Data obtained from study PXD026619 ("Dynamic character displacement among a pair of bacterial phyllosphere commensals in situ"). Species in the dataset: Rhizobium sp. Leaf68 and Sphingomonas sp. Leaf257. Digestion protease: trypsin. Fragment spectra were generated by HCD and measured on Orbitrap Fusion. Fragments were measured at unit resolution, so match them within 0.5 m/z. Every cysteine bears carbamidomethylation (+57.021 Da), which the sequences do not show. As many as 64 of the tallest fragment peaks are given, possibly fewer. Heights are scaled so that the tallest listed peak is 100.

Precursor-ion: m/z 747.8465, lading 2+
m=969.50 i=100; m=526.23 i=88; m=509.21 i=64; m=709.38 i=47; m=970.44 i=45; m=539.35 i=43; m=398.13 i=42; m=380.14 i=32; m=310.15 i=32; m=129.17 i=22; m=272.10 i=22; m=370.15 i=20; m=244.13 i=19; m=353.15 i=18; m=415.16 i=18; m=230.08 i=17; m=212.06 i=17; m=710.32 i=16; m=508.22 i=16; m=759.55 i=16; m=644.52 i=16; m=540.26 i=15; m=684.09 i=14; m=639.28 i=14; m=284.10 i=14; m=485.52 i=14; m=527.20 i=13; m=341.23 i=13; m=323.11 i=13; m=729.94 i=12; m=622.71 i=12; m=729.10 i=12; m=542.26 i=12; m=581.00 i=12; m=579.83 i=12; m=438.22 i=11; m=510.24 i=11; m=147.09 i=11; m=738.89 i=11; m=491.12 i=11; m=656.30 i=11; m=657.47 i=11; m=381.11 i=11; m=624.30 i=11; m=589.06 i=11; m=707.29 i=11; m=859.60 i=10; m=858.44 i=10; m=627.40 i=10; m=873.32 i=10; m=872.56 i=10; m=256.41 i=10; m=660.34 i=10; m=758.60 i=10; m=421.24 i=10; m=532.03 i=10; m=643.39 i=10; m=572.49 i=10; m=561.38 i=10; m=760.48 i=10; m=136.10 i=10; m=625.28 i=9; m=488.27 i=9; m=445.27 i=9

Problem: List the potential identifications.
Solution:
* [Gln->pyro-Glu]-QGDNQPYGLTQYK [99%]

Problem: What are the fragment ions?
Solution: 969.50 y8, 526.23 b5, 509.21 b5-NH3, 709.38 y6, 970.44 y8 isotope, 539.35 y4, 398.13 b4, 380.14 b4-H2O, 310.15 y2, 370.15 a4, 710.32 y6 isotope, 508.22 b5-H2O, 540.26 y4 isotope, 284.10 b3, 527.20 b5 isotope, 438.22 y3, 510.24 b5-NH3 isotope, 147.09 y1, 738.89 precursor-H2O++, 872.56 y7, 421.24 y3-NH3, 136.10 immonium Y

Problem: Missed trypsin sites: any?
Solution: There are none.

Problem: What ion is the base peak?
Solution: The signal at m/z 969.50 corresponds to y8, namely the last 8 residues (PYGLTQYK), charge 1+.

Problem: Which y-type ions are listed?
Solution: y1, y2, y3, y4, y6, y7 and y8.